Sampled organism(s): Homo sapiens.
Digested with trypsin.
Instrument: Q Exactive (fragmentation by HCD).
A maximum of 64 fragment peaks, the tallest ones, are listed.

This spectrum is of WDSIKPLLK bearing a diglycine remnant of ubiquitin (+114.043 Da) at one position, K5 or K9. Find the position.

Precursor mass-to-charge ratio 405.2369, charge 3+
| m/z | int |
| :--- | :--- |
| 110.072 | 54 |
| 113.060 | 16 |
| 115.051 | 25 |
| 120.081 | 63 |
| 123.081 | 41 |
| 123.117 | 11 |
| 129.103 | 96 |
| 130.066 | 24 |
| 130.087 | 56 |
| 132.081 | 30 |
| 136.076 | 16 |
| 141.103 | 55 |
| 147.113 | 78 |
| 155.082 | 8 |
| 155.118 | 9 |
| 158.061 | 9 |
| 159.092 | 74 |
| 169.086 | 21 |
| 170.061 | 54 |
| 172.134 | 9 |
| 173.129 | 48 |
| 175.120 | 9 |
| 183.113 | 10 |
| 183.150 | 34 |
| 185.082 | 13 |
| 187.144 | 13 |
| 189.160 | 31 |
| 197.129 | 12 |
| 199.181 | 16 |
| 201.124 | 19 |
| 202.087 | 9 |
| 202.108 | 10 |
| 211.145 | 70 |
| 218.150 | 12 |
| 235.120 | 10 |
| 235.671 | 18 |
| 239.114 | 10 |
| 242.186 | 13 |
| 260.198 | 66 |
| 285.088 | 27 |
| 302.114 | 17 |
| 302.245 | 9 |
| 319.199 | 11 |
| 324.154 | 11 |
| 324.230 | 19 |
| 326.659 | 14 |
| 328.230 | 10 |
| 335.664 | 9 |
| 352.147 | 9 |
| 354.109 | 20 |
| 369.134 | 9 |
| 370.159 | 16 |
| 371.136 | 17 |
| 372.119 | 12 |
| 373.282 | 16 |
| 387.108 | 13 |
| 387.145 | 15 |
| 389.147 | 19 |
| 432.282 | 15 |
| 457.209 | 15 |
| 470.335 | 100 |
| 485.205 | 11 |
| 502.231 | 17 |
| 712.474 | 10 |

The ion evidence from y1 at 147.113, y2 at 260.198 and y4 at 470.335 matches a modified K5 and not a modification on K9. Site: K5. Peptide: WDSIK[+114.0429]PLLK.

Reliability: secure
Interpreted peaks: y4 at 470.335 | y1-H2O at 129.103 | y1 at 147.113 | Imm-W at 159.092 | y2 at 260.198 | y1-NH3 at 130.087 | b3 at 389.147 | internal PLL at 324.230 | y4^2+ at 235.671 | b2 at 302.114 | b4 at 502.231 | b3-H2O at 371.136 | y3 at 373.282 | y3^2+ at 187.144 | y2-H2O at 242.186 | y5 at 712.474